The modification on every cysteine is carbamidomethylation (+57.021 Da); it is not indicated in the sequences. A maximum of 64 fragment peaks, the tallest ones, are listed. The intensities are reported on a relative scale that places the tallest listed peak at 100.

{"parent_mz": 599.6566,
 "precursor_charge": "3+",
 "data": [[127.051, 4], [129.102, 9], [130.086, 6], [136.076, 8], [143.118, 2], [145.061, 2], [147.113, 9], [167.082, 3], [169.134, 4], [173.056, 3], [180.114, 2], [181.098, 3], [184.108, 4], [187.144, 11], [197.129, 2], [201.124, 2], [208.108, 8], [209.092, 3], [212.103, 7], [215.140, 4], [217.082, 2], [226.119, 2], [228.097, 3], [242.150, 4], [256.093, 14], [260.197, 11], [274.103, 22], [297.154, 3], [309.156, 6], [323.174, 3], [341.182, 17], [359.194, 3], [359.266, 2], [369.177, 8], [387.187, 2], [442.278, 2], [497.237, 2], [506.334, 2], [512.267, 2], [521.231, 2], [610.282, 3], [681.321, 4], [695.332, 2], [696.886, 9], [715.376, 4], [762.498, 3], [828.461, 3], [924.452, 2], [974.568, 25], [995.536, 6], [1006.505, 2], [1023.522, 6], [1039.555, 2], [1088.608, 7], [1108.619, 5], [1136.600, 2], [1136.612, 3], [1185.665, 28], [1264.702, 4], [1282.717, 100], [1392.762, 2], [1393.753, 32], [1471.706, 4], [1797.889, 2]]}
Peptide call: GDTIQPPNPDKQFVLK [0.99]
Modified residues: none
Chemical formula: C81H129N21O25
Precursor mass error: +0.6 ppm
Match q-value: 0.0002
Stretches of unproven order: G1-D2, P9-Q12
Marked peaks: 129.102 is y1-H2O+; 130.086 is y1-NH3+; 145.061 is a2+; 147.113 is y1+; 173.056 is b2+; 184.108 is int(PN-CO); 187.144 is int(TI-CO); 197.129 is int(TI-H2O); 212.103 is int(PN); 215.140 is int(TI); 217.082 is int(DT); 226.119 is int(QP); 242.150 is int(IQ); 256.093 is b3-H2O+; 260.197 is y2+; 274.103 is b3+; 309.156 is int(PPN); 323.174 is int(QPP); 341.182 is int(PDK); 359.194 is a4+; 359.266 is y3+; 369.177 is b4-H2O+; 387.187 is b4+; 497.237 is b5-H2O+; 506.334 is y4+; 696.886 is y12-H2O++; 715.376 is int(PDKQFV); 974.568 is y8+; 1088.608 is y9+; 1185.665 is y10+; 1264.702 is y11-H2O+; 1282.717 is y11+; 1392.762 is y12-H2O+; 1393.753 is y12-NH3+

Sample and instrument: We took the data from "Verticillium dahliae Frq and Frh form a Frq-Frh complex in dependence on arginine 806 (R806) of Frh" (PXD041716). The origin of the sample is Verticillium dahliae JR2. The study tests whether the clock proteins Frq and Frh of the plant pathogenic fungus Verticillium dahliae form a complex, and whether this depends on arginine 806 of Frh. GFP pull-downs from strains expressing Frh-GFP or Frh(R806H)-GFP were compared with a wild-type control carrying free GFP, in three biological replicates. Conditions of this sample: strain: JR2; material: mycelium; medium: simulated xylem medium; time: 2 days; extract: GFP pull-down eluate. Digestion protease: trypsin. The instrument used was Q Exactive HF. Fragment peaks have been charge-reduced to 1+ wherever their charge could be determined.